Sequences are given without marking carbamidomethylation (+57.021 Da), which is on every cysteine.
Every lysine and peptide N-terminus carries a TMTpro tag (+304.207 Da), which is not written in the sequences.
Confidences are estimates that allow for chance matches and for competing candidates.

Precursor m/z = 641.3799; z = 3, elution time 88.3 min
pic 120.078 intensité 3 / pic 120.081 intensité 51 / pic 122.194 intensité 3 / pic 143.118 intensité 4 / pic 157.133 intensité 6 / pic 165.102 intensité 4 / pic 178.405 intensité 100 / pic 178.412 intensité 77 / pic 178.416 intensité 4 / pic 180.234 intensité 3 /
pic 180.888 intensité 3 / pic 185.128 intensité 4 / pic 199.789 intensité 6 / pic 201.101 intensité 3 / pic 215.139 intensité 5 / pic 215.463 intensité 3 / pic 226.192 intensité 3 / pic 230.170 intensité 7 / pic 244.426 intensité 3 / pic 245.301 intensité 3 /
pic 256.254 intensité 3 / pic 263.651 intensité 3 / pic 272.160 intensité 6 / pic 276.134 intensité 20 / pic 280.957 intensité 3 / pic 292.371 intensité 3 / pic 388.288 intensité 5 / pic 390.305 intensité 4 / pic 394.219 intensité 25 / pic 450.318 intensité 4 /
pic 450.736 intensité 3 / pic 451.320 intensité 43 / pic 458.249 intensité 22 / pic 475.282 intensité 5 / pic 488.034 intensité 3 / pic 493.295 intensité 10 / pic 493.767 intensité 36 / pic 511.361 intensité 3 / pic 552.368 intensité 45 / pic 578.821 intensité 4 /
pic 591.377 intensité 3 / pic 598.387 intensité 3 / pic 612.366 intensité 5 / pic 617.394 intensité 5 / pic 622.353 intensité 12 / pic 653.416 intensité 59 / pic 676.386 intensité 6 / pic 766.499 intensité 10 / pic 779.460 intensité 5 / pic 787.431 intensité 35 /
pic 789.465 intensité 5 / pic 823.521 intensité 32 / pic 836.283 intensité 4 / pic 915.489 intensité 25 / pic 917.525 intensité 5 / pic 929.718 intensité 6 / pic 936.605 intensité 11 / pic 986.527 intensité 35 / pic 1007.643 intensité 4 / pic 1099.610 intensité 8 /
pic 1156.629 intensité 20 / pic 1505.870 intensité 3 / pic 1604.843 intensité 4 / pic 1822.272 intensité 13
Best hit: TSFFQALGITTK
Probability: 99%
Other candidates: none found
Theoretical neutral mass: 1921.1170 Da | Mass error: +0.5 ppm | Bonds covered: 9 of 11 | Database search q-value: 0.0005 | Observed mass: 1921.118 Da | Stretches of unproven order: T1-S2
Fragment assignments:
y3	653.416
Imm-F	120.081
y2	552.368
y1	451.320
b4	787.431
b6	986.527
y5	823.521
b5	915.489
int(FQ)	276.134
b8	1156.629
b3-H2O	622.353
y6	936.605
b2	493.295
y4	766.499
b7	1099.610
int(GIT)	272.160
int(AL-CO)	157.133
b2-H2O	475.282
a3	612.366
int(IT)	215.139
y7	1007.643
int(AL)	185.128

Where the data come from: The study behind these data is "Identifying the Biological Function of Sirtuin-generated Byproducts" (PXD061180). Taxonomy: Homo sapiens. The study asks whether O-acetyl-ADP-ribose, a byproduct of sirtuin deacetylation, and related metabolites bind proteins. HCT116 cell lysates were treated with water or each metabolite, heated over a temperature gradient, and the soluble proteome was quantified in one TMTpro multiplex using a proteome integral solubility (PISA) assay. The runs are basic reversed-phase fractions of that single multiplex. Sample details: strain: HCT116; material: cell lysate; extract: soluble fraction after 48-58 °C heat gradient; multiplexed treatments: water control, O-acetyl-ADP-ribose, ADP-ribose, nicotinamide, NAD, AMP (1 mM each). The digesting enzyme was trypsin. Data were collected with HCD fragmentation on Orbitrap Fusion Lumos.